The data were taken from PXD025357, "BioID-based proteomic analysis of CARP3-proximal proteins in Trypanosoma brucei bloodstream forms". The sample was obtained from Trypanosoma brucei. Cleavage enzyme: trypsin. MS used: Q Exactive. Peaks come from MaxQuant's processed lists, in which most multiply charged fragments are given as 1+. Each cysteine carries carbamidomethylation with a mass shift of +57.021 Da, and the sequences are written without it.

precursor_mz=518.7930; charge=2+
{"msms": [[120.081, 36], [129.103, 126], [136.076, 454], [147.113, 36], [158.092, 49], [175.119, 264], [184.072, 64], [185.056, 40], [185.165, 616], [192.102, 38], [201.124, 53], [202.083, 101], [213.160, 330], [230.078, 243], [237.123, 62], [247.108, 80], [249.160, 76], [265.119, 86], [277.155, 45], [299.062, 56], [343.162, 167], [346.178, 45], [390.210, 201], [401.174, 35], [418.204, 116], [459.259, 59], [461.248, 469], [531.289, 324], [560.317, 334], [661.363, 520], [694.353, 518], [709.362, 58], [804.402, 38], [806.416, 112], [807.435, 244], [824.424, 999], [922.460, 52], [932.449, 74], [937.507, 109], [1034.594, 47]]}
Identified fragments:
- immonium Y, 136.076
- y1-17, 158.092
- y1, 175.119
- a2, 185.165
- int(TV), 201.124
- b2, 213.160
- int(YT-28), 237.123
- int(YT-18), 247.108
- int(LY-28), 249.160
- int(YT), 265.119
- int(LY), 277.155
- y4, 390.210
- b4-18, 459.259
- y5, 461.248
- y6, 560.317
- y7, 661.363
- y8-18, 806.416
- y8, 824.424
- y9, 937.507
Assignment: VLYTVAGASR
Match probability: 99%
Mods: none; Chemical formula: C46H77N13O14; Explained intensity: 67%; Protein match: AP-1 complex subunit gamma (Tb04.5E12.910, Q580A4); Precursor neutral mass: 1035.571 Da; Order not shown by the fragments: G7-S9